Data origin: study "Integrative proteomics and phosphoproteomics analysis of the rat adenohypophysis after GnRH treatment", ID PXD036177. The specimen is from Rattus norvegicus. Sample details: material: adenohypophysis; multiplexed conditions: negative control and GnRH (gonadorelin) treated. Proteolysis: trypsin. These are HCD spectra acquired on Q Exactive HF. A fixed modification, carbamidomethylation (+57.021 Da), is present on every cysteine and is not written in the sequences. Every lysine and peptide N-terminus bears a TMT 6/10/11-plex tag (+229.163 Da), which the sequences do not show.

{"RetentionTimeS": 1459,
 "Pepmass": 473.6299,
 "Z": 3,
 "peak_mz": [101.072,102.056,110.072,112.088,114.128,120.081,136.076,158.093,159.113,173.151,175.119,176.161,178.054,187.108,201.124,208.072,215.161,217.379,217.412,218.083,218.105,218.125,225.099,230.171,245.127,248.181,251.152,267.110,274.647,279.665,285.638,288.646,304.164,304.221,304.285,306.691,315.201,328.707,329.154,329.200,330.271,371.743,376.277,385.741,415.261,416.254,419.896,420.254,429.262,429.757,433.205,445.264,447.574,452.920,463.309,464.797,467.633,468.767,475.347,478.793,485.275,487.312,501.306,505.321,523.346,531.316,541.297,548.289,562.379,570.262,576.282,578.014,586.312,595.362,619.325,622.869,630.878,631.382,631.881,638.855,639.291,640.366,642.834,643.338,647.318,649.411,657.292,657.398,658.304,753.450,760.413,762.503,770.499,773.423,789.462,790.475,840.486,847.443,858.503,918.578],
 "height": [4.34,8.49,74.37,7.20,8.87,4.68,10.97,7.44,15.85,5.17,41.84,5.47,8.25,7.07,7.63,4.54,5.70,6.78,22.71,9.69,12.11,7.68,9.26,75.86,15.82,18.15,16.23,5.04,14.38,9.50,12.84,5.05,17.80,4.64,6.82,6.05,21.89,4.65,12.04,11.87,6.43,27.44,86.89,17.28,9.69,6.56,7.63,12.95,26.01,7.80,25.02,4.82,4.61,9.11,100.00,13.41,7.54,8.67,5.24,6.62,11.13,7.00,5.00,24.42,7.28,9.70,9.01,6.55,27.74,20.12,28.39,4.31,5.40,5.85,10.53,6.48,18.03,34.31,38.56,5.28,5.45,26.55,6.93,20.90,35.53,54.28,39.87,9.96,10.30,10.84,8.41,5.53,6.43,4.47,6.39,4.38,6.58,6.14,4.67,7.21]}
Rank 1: RDGVISVSK (prob. 99%)
Theoretical neutral mass: 1417.8659 Da
Error: +1.4 ppm
Intensity explained: 36%
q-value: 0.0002
Species: Rattus norvegicus
Identified fragments: 112.09 is imm. R-17, 230.17 is tag ion, 251.15 is b2^2, 279.67 is b3^2, 329.20 is b4^2, 376.28 is y1, 385.74 is b5^2, 420.25 is b6-18^2, 429.26 is b6^2, 463.31 is y2, 467.63 is precursor-18^3, 478.79 is b7^2, 501.31 is b2, 541.30 is b3-17, 562.38 is y3, 640.37 is b4-17, 649.41 is y4, 657.40 is b4, 753.45 is b5-17, 762.50 is y5, 840.49 is b6-17, 918.58 is y7